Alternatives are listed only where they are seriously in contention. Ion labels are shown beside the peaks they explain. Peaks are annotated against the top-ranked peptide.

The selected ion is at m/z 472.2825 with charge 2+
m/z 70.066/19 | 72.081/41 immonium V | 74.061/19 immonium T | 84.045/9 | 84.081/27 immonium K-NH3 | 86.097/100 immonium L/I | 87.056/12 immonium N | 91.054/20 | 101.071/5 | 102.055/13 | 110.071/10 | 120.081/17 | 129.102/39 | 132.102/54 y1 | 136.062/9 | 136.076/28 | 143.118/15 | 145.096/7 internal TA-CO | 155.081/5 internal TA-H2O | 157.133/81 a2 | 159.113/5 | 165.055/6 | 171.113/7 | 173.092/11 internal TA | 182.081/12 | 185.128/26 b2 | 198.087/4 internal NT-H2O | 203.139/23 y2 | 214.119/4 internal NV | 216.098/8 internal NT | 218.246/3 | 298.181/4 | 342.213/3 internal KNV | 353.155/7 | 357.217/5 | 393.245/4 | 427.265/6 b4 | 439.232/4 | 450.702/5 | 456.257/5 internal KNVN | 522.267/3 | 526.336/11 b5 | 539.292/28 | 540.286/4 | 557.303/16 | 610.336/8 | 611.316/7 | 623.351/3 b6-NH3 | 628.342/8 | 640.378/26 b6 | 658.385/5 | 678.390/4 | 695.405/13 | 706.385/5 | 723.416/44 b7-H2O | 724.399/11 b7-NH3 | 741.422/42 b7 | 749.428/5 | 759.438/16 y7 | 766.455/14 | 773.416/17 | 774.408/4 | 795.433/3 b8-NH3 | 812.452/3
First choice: AIKNVNTAL - 99%
Chemical formula: C41H74N12O13
Intensity explained: 60%
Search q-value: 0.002
Neutral mass: 942.550 Da
Residues whose order the peaks leave open: A1-I2, K3-N4

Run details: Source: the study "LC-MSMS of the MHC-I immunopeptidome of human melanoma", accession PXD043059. Organism: Homo sapiens. Tissue or cell lysis in CHAPS buffer, MHC I immunoprecipitation with W6/32 antibody beads, acid elution, C18 stage-tip peptide isolation; nanoLC-MS/MS on Orbitrap (Q Exactive HF / HF-X), positive mode, data-dependent acquisition. Sample conditions: extract: MHC class I immunoprecipitated peptides. Prep note: protease digestion skipped.